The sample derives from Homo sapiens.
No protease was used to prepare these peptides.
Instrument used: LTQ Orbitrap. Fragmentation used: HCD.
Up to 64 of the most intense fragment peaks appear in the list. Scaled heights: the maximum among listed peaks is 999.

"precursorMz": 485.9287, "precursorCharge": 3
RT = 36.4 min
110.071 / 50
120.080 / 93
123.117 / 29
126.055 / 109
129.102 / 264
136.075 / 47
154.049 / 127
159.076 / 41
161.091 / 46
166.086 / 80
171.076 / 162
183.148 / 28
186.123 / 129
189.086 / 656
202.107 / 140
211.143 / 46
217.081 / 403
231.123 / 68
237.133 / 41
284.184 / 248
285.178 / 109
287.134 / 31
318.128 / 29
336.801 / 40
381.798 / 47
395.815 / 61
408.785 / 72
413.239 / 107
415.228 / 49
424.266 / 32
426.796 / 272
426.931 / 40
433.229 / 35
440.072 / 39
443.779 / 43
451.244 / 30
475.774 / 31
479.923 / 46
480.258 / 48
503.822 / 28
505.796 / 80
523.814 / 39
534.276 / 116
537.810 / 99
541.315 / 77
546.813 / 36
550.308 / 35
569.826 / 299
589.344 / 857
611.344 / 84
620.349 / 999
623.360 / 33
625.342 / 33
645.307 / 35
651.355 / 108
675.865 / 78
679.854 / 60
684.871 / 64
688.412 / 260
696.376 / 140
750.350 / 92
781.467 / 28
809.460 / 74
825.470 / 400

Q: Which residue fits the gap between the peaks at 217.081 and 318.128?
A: It works out to 101.047, which fits threonine (T) (residue mass 101.048).

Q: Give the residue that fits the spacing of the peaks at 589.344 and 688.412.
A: The two peaks differ by 99.068; this matches valine (V), residue mass 99.068.

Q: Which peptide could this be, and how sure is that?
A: SETGAGKHVPRAVF (99%)

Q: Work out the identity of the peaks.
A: y1 (166.086), y5 (589.344), y6 (688.412), y7 (825.470), y7^2 (413.239), y9^2 (505.796), y10^2 (541.315), y11^2 (569.826), y12^2 (620.349), y13^2 (684.871), b2 (217.081), b3 (318.128), y12-H2O^2 (611.344), y13-H2O^2 (675.865), b8-H2O (750.350), a2 (189.086), precursor-H2O^3 (479.923), internal TG (159.076), internal GK (186.123), internal HV (237.133), internal TGAG (287.134), internal VPRA (424.266), Imm-H (110.071), Imm-F (120.080), precursor-H2O^3 M+1 (480.258)

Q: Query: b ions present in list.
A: b2 and b3.

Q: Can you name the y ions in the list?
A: y1, y5, y6, y7, y9, y10, y11, y12 and y13.